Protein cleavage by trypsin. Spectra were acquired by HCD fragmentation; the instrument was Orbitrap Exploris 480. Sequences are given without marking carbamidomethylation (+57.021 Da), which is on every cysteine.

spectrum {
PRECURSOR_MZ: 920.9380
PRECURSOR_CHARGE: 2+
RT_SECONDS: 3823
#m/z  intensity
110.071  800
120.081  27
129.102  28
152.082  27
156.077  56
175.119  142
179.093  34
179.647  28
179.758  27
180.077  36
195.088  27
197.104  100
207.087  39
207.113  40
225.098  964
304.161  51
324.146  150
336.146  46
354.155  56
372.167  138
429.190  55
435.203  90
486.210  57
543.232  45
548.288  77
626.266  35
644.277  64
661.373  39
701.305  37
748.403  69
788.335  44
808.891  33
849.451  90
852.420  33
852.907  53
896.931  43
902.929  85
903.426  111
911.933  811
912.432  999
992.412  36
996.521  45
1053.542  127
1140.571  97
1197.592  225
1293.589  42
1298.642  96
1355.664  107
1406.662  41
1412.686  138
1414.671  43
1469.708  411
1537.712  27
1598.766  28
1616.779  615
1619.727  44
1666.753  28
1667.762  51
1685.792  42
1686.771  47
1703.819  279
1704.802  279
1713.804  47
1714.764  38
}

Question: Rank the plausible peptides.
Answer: HSFGGGTGSGFTSLLMER, 0.99

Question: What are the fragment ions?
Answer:
110.07  imm. H
120.08  imm. F
175.12  y1+
197.10  a2+
207.09  b2-H2O+
225.10  b2+
304.16  y2+
354.16  b3-H2O+
372.17  b3+
429.19  b4+
435.20  y3+
486.21  b5+
543.23  b6+
548.29  y4+
626.27  b7-H2O+
644.28  b7+
661.37  y5+
701.31  b8+
748.40  y6+
788.34  b9+
808.89  y16++
849.45  y7+
911.93  precursor-H2O++
912.43  precursor-NH3++
996.52  y8+
1053.54  y9+
1140.57  y10+
1197.59  y11+
1293.59  b14+
1298.64  y12+
1355.66  y13+
1406.66  b15+
1412.69  y14+
1469.71  y15+
1537.71  b16+
1598.77  y16-H2O+
1616.78  y16+
1666.75  b17+
1667.76  b17+ isotope
1685.79  y17-H2O+
1686.77  y17-NH3+
1703.82  y17+